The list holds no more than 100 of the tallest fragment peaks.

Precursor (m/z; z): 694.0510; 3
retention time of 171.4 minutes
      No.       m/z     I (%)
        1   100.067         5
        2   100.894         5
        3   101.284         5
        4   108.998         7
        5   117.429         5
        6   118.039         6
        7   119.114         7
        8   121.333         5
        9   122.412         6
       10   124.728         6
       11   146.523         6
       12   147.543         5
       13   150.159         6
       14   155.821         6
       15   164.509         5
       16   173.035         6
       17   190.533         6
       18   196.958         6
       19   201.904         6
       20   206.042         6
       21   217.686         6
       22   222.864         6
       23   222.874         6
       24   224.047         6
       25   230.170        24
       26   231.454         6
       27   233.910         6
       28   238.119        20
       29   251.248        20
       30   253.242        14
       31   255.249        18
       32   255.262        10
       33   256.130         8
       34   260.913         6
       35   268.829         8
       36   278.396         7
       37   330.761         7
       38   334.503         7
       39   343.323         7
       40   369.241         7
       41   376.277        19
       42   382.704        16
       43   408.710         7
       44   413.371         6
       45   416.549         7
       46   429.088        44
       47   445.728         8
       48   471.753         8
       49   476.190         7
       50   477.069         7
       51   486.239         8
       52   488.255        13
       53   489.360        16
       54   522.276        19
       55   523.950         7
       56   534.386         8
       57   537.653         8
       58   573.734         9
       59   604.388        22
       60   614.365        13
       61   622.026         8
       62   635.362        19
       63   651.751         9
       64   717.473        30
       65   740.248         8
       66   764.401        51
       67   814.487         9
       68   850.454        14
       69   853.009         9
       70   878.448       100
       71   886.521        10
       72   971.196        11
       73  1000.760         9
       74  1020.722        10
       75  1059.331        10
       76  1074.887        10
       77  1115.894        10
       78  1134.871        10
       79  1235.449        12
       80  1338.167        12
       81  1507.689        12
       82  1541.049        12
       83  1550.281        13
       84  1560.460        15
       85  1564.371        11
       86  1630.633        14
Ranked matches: {"(tmt)-EYLENPASMVLDLK(tmt)": "99%"}
Calculated monoisotopic mass: 2079.1328 Da
Cleavages seen: 8 of 13
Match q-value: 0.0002
From protein: Dihydrolipoamide acetyltransferase component of pyruvate dehydrogenase complex (A0A3Q2D7W0)
Protein's organism: Cyprinodon variegatus
Precursor neutral mass: 2079.131 Da
Order taken from the database: E1-Y2, P6-V10
Ions assigned: 230.170 [whole tag]; 238.119 [internal-PAS-H2O]; 256.130 [internal-PAS]; 376.277 [y1]; 486.239 [internal-PASMV]; 489.360 [y2]; 522.276 [b2]; 604.388 [y3]; 635.362 [b3]; 717.473 [y4]; 764.401 [b4]; 850.454 [a5]; 878.448 [b5]

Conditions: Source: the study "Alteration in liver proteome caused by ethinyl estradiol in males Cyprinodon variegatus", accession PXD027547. organism=Cyprinodon variegatus. Recorded for this sample: run type: fraction series; material: liver; sex: male; TMT mix: 5 ethinyl estradiol 100 ng/L pools and 5 solvent control (DMSO) pools; time: 7 days exposure. Digested with trypsin. Measurements were performed with LTQ Orbitrap Elite as the instrument.